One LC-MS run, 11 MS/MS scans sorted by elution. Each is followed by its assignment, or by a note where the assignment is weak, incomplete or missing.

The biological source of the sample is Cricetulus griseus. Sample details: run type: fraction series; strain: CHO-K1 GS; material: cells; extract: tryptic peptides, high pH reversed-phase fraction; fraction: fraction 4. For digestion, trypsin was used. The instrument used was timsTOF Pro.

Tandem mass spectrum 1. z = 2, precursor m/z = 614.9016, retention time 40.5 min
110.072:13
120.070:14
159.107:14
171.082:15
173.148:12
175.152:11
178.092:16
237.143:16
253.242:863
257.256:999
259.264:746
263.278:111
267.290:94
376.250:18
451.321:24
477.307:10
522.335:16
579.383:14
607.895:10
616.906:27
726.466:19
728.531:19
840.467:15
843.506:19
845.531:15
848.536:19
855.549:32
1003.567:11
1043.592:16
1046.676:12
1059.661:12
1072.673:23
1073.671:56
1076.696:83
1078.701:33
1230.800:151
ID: unassigned

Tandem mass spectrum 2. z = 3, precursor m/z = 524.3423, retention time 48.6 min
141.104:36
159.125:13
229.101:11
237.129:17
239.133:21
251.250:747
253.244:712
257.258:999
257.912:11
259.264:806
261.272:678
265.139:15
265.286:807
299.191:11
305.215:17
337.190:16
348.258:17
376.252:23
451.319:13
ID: [TMTpro]-APASGK[TMTpro]K[TMTpro] (tentative)
Interpreted peaks: 305.215 whole tag; 348.258 a1; 376.252 b1; 451.319 y1

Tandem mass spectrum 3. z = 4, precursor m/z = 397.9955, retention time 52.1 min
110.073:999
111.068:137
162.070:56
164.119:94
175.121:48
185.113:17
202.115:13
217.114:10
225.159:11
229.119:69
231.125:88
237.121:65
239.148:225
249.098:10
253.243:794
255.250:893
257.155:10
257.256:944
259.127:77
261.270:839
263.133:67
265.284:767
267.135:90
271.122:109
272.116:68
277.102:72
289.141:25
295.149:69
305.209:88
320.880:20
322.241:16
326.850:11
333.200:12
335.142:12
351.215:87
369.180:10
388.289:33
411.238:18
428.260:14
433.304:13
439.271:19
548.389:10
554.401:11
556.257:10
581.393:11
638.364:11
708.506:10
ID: no reliable match

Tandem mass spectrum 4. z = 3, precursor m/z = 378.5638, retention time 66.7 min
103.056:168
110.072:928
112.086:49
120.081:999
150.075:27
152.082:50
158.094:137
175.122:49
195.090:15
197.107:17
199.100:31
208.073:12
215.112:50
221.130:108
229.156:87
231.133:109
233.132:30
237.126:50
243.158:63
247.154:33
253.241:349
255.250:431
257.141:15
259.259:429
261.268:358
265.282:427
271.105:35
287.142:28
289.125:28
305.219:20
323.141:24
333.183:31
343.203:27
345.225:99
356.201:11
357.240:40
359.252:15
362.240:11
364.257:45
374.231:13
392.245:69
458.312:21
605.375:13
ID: [TMTpro]-SHFLLGR (tentative)
Interpreted peaks: 110.072 Imm-H; 112.086 Imm-R-NH3; 120.081 Imm-F; 158.094 y1-NH3; 175.122 y1; 215.112 y2-NH3; 345.225 y3; 364.257 a1; 392.245 b1; 458.312 y4; 605.375 y5

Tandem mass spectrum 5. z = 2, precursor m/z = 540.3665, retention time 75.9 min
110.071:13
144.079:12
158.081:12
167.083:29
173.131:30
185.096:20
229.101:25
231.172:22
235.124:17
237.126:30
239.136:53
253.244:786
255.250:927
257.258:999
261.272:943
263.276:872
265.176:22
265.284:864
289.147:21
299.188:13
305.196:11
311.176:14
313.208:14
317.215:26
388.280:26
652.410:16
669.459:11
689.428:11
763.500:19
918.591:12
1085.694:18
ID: unknown

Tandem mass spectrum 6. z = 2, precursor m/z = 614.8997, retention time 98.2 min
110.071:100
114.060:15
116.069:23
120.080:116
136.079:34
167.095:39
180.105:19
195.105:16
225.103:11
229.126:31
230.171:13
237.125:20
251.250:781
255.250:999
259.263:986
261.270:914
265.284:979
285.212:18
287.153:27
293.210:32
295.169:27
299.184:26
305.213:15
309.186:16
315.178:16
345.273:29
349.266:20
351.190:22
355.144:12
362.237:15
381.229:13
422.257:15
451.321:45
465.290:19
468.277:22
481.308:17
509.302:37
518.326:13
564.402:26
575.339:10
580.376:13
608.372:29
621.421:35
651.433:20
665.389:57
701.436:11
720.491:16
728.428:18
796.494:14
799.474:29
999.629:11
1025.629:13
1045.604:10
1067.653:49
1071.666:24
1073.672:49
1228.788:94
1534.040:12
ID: [Acetyl]-RRPGRLK[TMTpro] (doubtful)
Interpreted peaks: 305.213 whole tag; 381.229 b6-NH3²⁺; 451.321 y1; 509.302 b4; 564.402 y2; 665.389 b5; 720.491 y3; 1228.788 prec

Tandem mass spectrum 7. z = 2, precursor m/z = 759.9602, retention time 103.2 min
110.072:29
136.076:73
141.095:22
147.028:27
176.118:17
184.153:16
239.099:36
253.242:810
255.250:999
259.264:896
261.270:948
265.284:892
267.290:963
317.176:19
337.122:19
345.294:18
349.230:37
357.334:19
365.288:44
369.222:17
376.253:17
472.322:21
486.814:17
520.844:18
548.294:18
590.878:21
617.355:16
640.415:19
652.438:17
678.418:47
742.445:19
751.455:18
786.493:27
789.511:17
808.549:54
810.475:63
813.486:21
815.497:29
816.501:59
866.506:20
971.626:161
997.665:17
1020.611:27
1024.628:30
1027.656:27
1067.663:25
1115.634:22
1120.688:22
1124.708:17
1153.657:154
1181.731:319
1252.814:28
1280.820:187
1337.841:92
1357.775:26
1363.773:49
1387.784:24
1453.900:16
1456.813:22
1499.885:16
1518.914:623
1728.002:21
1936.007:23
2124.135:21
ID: not identified

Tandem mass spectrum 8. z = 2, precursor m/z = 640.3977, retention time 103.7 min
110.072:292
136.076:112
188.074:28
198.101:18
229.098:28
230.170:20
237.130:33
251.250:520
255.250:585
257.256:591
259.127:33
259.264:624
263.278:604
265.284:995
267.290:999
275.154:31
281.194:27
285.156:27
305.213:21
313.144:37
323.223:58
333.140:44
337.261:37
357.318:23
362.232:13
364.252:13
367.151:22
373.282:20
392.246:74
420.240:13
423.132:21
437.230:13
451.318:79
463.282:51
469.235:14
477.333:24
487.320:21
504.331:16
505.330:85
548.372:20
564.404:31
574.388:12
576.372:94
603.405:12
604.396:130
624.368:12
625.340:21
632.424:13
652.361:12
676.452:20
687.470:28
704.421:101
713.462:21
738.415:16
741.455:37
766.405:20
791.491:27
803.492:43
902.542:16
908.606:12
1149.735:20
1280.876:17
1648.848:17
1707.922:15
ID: not identified

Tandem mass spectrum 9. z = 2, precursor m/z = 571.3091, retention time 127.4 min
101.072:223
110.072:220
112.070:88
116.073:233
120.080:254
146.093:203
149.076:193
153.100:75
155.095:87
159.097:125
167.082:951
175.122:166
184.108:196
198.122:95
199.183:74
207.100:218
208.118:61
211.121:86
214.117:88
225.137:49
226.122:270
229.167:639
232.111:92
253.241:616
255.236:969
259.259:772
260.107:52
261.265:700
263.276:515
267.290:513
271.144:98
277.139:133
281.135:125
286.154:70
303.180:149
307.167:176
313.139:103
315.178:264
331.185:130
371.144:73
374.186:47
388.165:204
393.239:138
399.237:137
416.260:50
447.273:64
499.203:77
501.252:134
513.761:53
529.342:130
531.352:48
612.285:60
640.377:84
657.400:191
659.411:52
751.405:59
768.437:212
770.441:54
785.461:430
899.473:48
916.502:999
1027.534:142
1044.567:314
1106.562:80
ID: no confident match

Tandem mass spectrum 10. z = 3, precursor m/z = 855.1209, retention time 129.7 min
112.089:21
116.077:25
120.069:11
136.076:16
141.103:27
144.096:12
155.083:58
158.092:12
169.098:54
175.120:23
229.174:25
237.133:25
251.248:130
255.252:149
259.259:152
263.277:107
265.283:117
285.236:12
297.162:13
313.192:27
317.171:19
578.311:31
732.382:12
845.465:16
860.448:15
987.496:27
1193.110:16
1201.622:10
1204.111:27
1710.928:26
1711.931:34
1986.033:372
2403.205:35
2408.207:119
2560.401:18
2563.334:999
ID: [TMTpro]-ASDPGLPAMYLRPGAGISWGSR (tentative)
Interpreted peaks: 136.076 Imm-Y; 158.092 y1-NH3; 175.120 y1; 578.311 b3; 732.382 b5; 845.465 b6; 987.496 y10; 1986.033 y19; 2563.334 prec

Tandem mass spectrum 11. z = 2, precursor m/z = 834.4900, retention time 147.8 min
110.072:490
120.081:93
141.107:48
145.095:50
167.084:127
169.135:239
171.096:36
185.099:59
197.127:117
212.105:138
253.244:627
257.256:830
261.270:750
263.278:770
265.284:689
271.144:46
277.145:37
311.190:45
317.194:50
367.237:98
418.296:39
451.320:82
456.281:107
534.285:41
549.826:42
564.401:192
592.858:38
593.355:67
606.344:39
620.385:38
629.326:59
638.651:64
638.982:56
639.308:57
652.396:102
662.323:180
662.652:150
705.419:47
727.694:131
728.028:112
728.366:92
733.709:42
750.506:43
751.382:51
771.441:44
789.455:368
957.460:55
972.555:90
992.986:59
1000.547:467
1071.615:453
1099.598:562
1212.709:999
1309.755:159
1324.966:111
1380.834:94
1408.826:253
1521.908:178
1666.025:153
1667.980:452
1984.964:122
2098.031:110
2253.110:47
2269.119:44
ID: unknown